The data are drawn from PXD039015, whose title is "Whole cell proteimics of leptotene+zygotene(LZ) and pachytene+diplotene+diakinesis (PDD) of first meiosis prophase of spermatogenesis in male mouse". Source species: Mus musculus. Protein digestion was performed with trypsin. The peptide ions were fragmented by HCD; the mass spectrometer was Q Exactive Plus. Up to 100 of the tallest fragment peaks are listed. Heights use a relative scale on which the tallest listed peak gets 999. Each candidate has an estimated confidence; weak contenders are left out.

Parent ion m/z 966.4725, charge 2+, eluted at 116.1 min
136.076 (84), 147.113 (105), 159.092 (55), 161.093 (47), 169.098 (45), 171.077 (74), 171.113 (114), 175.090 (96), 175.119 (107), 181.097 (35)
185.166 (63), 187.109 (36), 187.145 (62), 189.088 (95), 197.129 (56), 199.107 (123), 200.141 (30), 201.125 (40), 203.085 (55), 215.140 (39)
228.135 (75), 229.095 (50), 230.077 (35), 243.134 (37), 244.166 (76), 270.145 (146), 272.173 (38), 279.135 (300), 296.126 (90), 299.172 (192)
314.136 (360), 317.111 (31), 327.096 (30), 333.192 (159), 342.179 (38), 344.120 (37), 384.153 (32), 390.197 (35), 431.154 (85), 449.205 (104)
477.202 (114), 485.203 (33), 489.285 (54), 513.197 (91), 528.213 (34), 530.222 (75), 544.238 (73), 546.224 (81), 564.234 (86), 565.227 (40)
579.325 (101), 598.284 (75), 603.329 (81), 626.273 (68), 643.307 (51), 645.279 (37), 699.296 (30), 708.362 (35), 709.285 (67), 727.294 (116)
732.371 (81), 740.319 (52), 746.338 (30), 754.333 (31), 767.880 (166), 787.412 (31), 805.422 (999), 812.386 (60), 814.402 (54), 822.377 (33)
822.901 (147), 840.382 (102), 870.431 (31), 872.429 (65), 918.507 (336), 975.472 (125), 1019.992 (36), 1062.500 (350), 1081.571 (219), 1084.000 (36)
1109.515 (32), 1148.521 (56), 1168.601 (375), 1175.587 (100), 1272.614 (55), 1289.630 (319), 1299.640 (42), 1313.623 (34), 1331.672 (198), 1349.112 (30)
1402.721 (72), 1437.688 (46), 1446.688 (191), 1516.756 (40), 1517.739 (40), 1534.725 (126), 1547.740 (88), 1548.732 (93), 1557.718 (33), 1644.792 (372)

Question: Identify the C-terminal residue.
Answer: Lysine, symbol K.

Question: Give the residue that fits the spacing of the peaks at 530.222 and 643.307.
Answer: That is a gap of 113.085, so it matches leucine or isoleucine (L/I) (residue mass 113.084).

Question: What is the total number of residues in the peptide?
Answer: It contains 17 residues.

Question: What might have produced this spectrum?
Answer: VSDNNINISGWENGVWK [0.99]

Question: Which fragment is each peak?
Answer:
| m/z | ion |
|---|---|
| 147.113 | y1 |
| 333.192 | y2 |
| 489.285 | y4 |
| 603.329 | y5 |
| 732.371 | y6 |
| 975.472 | y8 |
| 1062.500 | y9 |
| 1175.587 | y10 |
| 1289.630 | y11 |
| 1402.721 | y12 |
| 1516.756 | y13 |
| 187.109 | b2 |
| 530.222 | b5 |
| 643.307 | b6 |
| 870.431 | b8 |
| 1272.614 | y11-NH3 |
| 169.098 | b2-H2O |
| 513.197 | b5-NH3 |
| 626.273 | b6-NH3 |
| 740.319 | b7-NH3 |
| 317.111 | int(SDN) |
| 342.179 | int(NNI) |
| 344.120 | int(DNN) |
| 431.154 | int(SDNN) |
| 159.092 | immonium W |
Likely also present: TSVPTDYSYLPEGSFIR/2 at m/z 966.47, with y1 175.119, b2 189.088, y5 579.325, y7 805.422, y8 918.507, y9 1081.571, y10 1168.601, y11 1331.672, y12 1446.688, y13 1547.740, y14 1644.792